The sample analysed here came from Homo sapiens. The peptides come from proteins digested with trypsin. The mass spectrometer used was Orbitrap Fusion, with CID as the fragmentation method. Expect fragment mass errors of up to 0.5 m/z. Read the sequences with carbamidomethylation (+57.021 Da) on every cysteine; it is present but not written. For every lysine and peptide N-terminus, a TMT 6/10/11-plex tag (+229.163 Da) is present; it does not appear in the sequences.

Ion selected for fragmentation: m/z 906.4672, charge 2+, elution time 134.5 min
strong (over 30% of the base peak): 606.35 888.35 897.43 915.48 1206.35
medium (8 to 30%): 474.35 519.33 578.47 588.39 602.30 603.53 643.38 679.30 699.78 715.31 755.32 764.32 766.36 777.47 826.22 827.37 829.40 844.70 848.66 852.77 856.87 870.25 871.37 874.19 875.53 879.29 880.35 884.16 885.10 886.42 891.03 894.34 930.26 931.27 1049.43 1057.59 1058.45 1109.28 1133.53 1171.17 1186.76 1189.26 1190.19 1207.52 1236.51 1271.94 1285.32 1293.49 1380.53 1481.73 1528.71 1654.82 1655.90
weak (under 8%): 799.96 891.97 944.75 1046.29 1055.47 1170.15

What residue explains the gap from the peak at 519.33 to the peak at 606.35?
Difference 87.02, in line with serine (S) (residue mass 87.03).

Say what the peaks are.
679.30: y5 | 766.36: y6 +S | 1206.35: y10 | 1293.49: y11 +S | 1380.53: y12 +S | 1481.73: y13 +T | 519.33: b3 +TTS | 606.35: b4 +S | 915.48: b7 +PPD | 1133.53: b9 +MS | 588.39: b4-H2O | 1207.52: y10 13C

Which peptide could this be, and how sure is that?
TTSSPPDMSPFFLR
Posterior probability: 99%
Lower-ranked matches: nothing close

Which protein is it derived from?
E3 ubiquitin-protein ligase UBR4 (UBR4, Q5T4S7), residues 3129 to 3142.